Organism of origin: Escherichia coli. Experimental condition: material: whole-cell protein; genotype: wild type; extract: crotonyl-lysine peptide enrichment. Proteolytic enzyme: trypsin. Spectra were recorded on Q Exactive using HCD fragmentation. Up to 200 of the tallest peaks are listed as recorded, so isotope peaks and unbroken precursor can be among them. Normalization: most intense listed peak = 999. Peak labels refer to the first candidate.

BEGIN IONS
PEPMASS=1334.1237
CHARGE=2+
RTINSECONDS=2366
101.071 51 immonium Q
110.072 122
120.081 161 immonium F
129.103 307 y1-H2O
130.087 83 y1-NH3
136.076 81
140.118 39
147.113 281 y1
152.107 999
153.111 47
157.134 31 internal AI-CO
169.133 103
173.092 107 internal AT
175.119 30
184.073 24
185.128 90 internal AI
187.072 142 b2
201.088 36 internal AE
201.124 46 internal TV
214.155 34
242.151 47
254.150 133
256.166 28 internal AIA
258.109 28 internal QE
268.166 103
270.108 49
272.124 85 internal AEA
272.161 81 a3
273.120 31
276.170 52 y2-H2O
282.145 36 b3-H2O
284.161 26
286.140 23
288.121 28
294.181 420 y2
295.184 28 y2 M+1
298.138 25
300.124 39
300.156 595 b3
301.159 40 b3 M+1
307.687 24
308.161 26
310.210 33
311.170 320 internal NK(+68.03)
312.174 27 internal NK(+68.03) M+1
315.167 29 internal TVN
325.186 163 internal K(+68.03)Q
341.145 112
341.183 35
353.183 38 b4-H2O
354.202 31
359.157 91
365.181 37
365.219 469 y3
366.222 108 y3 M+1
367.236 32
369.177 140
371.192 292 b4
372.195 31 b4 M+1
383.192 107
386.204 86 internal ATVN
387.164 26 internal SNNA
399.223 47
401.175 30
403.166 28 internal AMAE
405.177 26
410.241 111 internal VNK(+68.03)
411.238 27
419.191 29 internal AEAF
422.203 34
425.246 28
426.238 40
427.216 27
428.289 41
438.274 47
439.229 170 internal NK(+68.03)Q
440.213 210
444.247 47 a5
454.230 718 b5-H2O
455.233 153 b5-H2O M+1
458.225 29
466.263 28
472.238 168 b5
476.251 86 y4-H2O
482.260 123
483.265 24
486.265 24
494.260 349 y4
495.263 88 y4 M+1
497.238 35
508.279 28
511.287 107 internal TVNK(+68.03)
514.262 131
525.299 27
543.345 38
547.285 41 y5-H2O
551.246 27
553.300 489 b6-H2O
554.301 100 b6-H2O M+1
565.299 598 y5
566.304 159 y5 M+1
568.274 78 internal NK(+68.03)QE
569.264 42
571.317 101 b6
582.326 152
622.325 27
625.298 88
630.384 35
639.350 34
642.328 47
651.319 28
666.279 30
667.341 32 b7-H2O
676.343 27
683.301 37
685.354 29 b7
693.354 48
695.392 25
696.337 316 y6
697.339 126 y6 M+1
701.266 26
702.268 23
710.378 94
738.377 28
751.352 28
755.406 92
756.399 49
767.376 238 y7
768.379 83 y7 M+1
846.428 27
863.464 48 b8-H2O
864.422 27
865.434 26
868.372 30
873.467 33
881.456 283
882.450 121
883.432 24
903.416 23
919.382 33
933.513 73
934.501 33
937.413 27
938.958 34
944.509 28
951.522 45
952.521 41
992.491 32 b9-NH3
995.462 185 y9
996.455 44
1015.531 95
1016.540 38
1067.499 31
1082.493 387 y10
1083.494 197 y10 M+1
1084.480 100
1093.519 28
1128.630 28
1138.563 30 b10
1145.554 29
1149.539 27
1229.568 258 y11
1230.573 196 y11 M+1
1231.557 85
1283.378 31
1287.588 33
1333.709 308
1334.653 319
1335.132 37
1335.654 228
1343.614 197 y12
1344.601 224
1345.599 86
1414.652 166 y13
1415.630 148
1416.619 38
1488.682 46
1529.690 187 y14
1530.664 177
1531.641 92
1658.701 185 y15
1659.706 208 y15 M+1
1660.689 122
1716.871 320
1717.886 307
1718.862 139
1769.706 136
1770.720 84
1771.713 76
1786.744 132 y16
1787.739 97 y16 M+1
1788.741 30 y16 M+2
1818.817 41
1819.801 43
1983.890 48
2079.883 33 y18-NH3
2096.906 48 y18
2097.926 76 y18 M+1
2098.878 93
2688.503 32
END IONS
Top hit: DAIATVNK(+68.03)QEDANFSNNAMAEAFK
Confidence in the match: very high
Modifications: crotonylation on K8
Elemental formula: C114H175N31O41S
Precursor mass error: +1.7 ppm
Bond coverage: 21 of 23
From protein: Small ribosomal subunit protein bS1 (rpsA, P0AG69)
Position in protein: 529-552
Species: Escherichia coli
Observed mass: 2666.233 Da
Residues the ladder does not order: D1-A2